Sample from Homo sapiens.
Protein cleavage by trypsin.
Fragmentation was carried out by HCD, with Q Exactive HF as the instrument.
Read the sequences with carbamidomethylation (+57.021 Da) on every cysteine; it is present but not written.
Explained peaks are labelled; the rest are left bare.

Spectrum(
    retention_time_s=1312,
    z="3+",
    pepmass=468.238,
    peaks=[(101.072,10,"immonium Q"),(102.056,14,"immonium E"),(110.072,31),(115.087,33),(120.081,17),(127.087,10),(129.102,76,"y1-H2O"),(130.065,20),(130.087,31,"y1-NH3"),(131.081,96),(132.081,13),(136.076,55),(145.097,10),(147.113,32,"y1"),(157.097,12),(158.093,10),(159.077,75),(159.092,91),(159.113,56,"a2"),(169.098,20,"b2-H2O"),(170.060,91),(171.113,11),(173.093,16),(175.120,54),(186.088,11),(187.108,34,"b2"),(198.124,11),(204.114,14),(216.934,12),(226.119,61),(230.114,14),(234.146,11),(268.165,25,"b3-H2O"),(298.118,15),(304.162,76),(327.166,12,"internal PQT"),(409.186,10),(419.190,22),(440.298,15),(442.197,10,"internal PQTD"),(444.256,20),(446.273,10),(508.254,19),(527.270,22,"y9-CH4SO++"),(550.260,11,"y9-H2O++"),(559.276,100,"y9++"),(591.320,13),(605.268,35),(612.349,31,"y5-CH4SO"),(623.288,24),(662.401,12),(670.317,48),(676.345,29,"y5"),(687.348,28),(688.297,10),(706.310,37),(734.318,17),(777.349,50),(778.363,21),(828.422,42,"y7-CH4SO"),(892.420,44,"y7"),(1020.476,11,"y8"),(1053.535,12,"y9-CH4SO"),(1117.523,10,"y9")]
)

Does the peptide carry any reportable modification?
Yes, report oxidation on M8.

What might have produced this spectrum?
VSVPQTDM(ox)RPEK
Confidence: 99%
Probable second peptide in the scan: SAATWDER [z=2] - b2 (159.077); y1 (175.120); b3 (230.114); y2 (304.162); y3 (419.190); y4 (605.268); y6 (777.349)